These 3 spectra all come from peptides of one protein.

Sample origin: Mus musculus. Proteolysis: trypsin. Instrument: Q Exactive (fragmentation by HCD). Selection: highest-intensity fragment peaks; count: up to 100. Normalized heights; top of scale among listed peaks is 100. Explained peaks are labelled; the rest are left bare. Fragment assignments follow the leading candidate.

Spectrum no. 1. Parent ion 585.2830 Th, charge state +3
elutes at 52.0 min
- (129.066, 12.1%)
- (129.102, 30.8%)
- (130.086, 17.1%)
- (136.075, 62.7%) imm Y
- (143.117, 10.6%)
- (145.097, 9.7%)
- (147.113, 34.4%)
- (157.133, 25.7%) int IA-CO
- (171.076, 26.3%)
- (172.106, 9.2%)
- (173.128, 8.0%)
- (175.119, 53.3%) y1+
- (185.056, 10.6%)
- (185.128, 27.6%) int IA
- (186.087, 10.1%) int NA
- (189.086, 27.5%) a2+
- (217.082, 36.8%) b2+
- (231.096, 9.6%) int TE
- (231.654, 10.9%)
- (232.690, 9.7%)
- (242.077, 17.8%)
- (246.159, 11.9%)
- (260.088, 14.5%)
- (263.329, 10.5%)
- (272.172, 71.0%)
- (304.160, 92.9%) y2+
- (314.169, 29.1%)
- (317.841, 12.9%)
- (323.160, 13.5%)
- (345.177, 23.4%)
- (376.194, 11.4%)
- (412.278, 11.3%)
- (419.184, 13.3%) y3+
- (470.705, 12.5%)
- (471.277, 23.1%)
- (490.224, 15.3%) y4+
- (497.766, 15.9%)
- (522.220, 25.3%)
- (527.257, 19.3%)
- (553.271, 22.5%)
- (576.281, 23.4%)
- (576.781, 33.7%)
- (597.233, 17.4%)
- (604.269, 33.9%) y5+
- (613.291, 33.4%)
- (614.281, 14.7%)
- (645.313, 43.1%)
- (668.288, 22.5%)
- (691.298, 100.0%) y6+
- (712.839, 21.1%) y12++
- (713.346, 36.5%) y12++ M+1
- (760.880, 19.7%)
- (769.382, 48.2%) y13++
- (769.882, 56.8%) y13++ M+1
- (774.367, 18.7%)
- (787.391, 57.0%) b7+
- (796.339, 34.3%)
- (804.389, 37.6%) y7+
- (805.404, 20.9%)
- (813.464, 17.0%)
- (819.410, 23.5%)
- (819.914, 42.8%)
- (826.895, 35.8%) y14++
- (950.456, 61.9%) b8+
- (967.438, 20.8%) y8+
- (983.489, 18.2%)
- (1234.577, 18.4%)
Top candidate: TDIARTEYLSNADER
Probability correct: 99%

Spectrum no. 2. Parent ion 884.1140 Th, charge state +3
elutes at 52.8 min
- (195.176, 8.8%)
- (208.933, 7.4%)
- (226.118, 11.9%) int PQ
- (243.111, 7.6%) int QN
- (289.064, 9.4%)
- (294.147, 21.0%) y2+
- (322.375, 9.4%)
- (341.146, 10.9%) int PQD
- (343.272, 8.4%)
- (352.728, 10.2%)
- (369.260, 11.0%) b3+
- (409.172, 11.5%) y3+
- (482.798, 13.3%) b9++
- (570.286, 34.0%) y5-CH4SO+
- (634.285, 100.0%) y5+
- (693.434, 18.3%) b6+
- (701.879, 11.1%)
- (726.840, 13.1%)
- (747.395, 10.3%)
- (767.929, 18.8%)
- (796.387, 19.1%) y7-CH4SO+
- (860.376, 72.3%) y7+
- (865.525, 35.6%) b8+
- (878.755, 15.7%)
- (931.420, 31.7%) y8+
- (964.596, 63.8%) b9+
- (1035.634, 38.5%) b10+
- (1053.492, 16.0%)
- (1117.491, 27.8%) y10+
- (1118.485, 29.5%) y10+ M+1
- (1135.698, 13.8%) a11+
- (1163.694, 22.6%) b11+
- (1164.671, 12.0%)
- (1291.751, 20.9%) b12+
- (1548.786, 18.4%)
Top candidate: VLRPQVTAVAQQNQGEAPEPQDM[+15.9949]K
Probability correct: 99%

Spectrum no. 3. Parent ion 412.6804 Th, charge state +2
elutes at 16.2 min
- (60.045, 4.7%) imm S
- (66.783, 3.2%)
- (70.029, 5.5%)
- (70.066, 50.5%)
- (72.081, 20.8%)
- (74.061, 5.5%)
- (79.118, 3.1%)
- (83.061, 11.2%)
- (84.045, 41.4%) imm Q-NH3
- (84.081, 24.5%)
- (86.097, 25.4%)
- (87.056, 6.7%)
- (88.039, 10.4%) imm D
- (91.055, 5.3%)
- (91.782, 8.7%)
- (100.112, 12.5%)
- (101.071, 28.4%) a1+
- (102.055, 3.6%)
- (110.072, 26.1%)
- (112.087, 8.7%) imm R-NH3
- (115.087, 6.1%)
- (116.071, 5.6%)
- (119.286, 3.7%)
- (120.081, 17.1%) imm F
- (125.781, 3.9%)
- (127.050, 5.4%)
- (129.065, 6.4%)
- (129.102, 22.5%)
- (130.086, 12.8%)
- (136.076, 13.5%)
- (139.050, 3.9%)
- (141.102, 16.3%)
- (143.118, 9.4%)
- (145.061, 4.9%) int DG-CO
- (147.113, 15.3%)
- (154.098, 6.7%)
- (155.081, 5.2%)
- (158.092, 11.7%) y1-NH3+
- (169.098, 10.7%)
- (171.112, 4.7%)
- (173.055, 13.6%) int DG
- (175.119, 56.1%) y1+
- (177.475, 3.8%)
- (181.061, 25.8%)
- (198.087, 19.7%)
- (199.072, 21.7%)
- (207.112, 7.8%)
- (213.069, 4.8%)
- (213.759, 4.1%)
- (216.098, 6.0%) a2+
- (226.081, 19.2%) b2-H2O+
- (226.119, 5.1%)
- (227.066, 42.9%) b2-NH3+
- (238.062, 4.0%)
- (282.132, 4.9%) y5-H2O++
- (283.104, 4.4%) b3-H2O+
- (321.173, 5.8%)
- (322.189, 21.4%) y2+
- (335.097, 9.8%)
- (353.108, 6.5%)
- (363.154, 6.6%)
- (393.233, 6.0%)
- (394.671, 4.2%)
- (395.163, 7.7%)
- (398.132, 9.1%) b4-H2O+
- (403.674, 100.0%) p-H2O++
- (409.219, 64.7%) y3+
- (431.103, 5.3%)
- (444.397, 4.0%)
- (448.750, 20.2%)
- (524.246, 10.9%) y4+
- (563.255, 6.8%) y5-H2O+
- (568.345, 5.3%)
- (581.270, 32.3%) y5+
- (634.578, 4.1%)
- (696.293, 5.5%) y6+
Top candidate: QDGDSFR
Probability correct: 99%

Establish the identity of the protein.
Cytoplasmic dynein 1 heavy chain 1 (Dync1h1, Q9JHU4).